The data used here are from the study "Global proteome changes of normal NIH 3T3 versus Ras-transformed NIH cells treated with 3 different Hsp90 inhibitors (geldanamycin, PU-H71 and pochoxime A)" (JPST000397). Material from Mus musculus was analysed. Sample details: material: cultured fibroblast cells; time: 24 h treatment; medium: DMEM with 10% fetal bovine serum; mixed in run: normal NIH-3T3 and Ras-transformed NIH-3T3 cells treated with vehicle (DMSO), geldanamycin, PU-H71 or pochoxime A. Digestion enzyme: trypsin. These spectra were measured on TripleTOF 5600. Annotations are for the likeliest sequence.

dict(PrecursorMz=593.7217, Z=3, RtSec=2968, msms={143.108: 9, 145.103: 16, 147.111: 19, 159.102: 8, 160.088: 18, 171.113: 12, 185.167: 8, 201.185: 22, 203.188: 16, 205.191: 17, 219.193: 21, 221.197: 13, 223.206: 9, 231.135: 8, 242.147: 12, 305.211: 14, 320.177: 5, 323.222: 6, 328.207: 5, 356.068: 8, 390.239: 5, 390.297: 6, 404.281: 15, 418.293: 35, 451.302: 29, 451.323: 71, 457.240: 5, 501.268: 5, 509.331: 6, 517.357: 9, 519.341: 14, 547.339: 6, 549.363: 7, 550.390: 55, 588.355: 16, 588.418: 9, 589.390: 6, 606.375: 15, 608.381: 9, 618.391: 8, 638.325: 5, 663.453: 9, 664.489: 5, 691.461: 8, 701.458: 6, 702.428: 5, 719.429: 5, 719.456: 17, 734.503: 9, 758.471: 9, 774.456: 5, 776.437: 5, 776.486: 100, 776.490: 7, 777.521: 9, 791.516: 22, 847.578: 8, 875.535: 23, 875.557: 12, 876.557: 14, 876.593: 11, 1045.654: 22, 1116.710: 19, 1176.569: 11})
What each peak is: {"451.323": "y1", "550.390": "y2", "734.503": "y4", "791.516": "y5", "418.293": "b1", "519.341": "b2", "606.375": "b3", "719.456": "b4", "776.486": "b5", "875.557": "b6", "1045.654": "b8", "1116.710": "b9", "588.355": "b3-H2O", "701.458": "b4-H2O", "758.471": "b5-H2O", "390.297": "a1", "691.461": "a4", "171.113": "int LG", "242.147": "int IGA", "305.211": "cleaved tag"}
Top candidate: [+304.2054]-LTSLGVIGALVK[+304.2054], 0.99
Molecular formula: C68[13C]14H147N19[15N]2O21
Share of listed intensity explained: 51%
Source protein: CCR4-NOT transcription complex subunit 9 (Cnot9, Q9JKY0)
Species: Mus musculus